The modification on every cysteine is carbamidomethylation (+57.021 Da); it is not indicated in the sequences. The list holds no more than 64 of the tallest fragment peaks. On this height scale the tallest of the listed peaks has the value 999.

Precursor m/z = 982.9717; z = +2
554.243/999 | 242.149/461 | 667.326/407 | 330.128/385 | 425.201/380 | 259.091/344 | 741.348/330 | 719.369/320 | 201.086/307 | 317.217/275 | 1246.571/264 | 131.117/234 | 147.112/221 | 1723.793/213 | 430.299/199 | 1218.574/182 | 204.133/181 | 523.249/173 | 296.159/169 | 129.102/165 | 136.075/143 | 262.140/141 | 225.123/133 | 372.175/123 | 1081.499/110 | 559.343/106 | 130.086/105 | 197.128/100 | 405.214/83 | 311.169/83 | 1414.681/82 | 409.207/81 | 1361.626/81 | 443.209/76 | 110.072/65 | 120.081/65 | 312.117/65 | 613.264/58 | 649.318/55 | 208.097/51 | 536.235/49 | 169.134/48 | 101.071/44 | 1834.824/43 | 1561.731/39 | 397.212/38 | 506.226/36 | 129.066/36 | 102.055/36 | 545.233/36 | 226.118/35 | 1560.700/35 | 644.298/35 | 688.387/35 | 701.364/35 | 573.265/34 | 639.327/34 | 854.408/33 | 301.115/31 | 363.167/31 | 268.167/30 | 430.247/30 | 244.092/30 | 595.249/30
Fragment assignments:
242.15 → b2
719.37 → y6
1246.57 → b11
147.11 → y1
1723.79 → y15
1218.57 → a11
523.25 → y4
129.10 → y1-H2O
136.08 → imm Y
262.14 → y2
225.12 → b2-NH3
130.09 → y1-NH3
405.21 → b3
311.17 → internal-PVN
409.21 → y3
1361.63 → y12
120.08 → imm F
101.07 → imm Q
1834.82 → y16-NH3
506.23 → y4-NH3
1560.70 → y14
701.36 → y6-H2O
573.27 → internal-PVNFD
363.17 → internal-QYA
Sequence: LQYAQDTYGAIPVNFDK and a sodium ion in place of a proton (+21.982 Da), position not fixed by the fragments
Estimated confidence: 90%

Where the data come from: The digesting enzyme was trypsin. Mass spectrometer used: Q Exactive. Charge deconvolution was applied to those fragments whose charge was readable.